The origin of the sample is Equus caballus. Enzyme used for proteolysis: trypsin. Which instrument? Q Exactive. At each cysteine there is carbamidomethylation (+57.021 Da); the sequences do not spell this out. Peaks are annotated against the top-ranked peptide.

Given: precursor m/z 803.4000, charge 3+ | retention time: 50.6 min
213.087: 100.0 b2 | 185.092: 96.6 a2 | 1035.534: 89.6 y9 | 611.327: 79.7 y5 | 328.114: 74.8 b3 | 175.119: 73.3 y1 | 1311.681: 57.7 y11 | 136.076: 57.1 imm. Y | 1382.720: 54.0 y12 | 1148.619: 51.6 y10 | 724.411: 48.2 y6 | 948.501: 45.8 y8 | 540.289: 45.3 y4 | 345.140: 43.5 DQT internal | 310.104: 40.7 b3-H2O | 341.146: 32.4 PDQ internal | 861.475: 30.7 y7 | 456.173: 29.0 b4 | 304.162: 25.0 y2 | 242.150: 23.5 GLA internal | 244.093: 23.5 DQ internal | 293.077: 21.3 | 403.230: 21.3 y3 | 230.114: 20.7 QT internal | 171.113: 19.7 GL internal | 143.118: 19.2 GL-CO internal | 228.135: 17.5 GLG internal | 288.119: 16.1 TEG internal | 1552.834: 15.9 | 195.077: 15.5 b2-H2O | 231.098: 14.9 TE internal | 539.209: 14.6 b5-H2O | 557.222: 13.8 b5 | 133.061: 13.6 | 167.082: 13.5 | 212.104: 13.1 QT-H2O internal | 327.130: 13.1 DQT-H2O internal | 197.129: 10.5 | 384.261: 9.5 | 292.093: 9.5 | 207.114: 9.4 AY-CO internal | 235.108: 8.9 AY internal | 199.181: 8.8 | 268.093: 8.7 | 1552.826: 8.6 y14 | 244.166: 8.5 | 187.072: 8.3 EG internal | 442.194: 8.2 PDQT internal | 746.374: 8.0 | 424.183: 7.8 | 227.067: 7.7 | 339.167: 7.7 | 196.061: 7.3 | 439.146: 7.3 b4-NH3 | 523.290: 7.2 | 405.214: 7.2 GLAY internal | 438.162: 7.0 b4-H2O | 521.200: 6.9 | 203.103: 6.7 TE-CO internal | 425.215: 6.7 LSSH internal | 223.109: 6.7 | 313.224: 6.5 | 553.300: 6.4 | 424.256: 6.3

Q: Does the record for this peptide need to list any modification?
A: No, nothing to report.

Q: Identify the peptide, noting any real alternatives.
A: DPDQTEGLGLAYLSSHIAHVER [0.99]